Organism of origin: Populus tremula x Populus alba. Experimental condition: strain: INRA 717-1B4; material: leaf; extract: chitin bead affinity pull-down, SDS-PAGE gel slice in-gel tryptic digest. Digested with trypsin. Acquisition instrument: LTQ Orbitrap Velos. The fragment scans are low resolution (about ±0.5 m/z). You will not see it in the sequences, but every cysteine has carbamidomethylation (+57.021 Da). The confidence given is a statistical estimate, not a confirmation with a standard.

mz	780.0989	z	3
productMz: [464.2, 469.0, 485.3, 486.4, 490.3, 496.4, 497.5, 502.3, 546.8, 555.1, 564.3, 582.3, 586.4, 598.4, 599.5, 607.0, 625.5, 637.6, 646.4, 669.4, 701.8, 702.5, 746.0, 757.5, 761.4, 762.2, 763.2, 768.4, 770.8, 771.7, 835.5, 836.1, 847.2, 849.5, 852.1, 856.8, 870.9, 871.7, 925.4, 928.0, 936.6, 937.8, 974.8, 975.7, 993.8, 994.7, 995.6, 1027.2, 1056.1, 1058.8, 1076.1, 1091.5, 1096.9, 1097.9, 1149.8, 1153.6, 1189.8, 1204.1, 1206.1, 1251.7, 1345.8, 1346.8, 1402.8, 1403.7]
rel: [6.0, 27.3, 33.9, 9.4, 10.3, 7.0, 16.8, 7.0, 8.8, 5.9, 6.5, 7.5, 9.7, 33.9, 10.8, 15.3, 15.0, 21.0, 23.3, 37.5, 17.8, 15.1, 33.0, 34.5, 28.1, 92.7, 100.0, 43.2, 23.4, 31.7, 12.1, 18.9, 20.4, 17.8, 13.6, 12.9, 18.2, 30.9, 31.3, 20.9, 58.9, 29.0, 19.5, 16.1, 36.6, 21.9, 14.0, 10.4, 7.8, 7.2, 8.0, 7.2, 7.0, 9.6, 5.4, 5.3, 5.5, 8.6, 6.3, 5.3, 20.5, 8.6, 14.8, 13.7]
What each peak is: 936.6 (y10); 768.4 (y8); 669.4 (y7); 993.8 (y11); 485.3 (y5); 598.4 (y6); 925.4 (y20^2); 937.8 (y10 isotope); 761.4 (b8); 469.0 (y10^2); 646.4 (b7); 994.7 (y11 isotope); 1345.8 (b14); 847.2 (y18^2); 974.8 (y21^2); 870.9 (b19^2); 701.8 (b15^2); 497.5 (y11^2); 1402.8 (b15); 1403.7 (b15 isotope); 835.5 (b18^2); 599.5 (y6 isotope); 490.3 (b5); 586.4 (b12-18^2); 486.4 (y5 isotope); 546.8 (y12^2); 1346.8 (b14 isotope); 1096.9 (b24^2); 1189.8 (b12); 1149.8 (y13)
Putative IDs:
* TFAAVGVDPAIM[+15.9949]GVGPAVAIPAAVK (confident, 99%)
Modifications: oxidation on M12; Molecular formula: C107H176N26O30S; Precursor error: -0.8 ppm; Bonds covered: 13 of 24; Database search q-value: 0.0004; Measured neutral mass: 2337.275 Da; Stretches of unproven order: T1-A4, G6-V7, P9-M12, P16-A17, P21-V24